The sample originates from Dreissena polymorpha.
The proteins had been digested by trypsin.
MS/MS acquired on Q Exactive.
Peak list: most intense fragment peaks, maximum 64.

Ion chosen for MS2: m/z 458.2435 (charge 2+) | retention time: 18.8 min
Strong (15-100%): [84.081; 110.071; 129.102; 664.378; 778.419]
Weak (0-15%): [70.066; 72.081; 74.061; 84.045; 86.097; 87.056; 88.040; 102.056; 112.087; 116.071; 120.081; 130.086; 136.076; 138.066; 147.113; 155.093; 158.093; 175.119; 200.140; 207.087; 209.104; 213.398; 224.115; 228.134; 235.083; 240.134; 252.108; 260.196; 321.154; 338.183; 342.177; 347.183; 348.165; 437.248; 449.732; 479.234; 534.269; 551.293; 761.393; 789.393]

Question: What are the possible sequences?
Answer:
1. HNINVYR (prob. 99%)

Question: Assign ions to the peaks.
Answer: [(110.071, "immonium H"), (778.419, "y6"), (664.378, "y5"), (175.119, "y1"), (252.108, "b2"), (86.097, "immonium L/I"), (72.081, "immonium V"), (551.293, "y4"), (136.076, "immonium Y"), (235.083, "b2-NH3"), (228.134, "int(NI)"), (321.154, "y2-NH3"), (449.732, "precursor-NH3++"), (347.183, "b3-H2O"), (761.393, "y6-NH3"), (224.115, "a2"), (158.093, "y1-NH3"), (200.140, "int(NI-CO)"), (112.087, "immonium R-NH3"), (342.177, "int(NIN)"), (87.056, "immonium N"), (338.183, "y2"), (437.248, "y3"), (479.234, "b4"), (534.269, "y4-NH3"), (348.165, "b3-NH3")]

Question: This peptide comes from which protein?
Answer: Uncharacterized protein (DPMN_107826, A0A9D4K7M1), residues 186 to 192.

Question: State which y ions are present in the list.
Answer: y1, y2, y3, y4, y5 and y6.

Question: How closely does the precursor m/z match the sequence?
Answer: Compared with the calculated m/z (458.2434), the error amounts to +0.2 ppm.

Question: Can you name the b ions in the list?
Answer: b2 and b4.